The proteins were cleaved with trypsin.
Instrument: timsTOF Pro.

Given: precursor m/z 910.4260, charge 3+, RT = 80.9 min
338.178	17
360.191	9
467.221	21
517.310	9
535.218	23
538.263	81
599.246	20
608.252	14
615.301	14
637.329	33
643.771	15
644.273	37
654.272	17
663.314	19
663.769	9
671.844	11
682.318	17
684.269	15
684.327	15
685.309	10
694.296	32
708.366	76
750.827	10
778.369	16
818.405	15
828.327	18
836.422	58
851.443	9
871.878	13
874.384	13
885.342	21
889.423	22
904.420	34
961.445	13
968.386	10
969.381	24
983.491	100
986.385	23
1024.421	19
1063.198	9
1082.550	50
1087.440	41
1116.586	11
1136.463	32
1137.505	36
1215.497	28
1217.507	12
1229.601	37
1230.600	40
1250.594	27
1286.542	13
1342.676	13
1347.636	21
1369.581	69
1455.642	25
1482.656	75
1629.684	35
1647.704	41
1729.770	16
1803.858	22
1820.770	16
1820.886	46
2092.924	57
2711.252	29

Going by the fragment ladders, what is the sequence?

The precursor has m/z 910.4260 and charge 3+, which gives a neutral mass of 2728.256 Da.

y-ion ladder, read starting at the C-terminus, from H2O plus a proton (19.018):
y2 338.178: +319.160 = a gap (could be R + Y, in either order)
y3 467.221: +129.043 = E
y4 538.263: +71.042 = A
y5 637.329: +99.066 = V
y6 708.366: +71.037 = A
y7 836.422: +128.056 = Q
y8 983.491: +147.069 = F
y9 1082.550: +99.059 = V
y10 1229.601: +147.051 = M(+15.99)
y11 1342.676: +113.075 = L/I
Subtract the last y ion from the whole peptide (MH+): 1386.59 = unidentified residues

b series read N-terminus first; origin at a proton (1.007):
b ion 684.269: +683.262 = unidentified residues
b ion 828.327: +144.058 = a gap (could be G + S, in either order)
b ion 885.342: +57.015 = G
b ion 986.385: +101.043 = T
b ion 1087.440: +101.055 = T
b ion 1215.497: +128.057 = Q
b ion 1286.542: +71.045 = A
b ion 1647.704: +361.162 = unidentified residues
b ion 2092.924: +445.220 = unidentified residues

Given the precursor mass, the b ion at 1286.542 and the y ion at 1342.676 break bonds that are 101.05 apart: T

So far the sequence reads [683.262][144.058]GTTQATLM[Oxidation]VFQAVAE[319.160], with masses in place of the unread parts. Mass does not tell L from I, so L stands for either.

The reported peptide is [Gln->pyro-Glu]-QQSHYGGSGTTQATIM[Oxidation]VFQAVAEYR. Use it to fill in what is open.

The gap of 683.262 is [Gln->pyro-Glu]-QQSHYG, calculated 683.266.
The gap of 144.058 is GS, calculated 144.053.
The gap of 319.160 is YR, calculated 319.164.
Peptide mass: 2728.255 Da (calculated).

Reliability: very high, 99%
Fragment annotation:
338.178  y2
360.191  internal IM[Oxidation]V
467.221  y3
535.218  b11-H2O 2+
538.263  y4
599.246  b12-H2O 2+
608.252  b12 2+
615.301  y10 2+
637.329  y5
643.771  b13 2+
671.844  y11 2+
684.269  b6
694.296  b14 2+
708.366  y6
750.827  b15 2+
818.405  y7-H2O
828.327  b8
836.422  y7
885.342  b9
904.420  prec-H2O 3+
968.386  b10-H2O
969.381  b10-NH3
983.491  y8
986.385  b10
1082.550  y9
1087.440  b11
1215.497  b12
1229.601  y10
1230.600  y10 isotope
1286.542  b13
1342.676  y11
1369.581  b14-H2O
1482.656  b15-H2O
1629.684  b16-H2O
1647.704  b16
1729.770  b17-NH3
2092.924  b20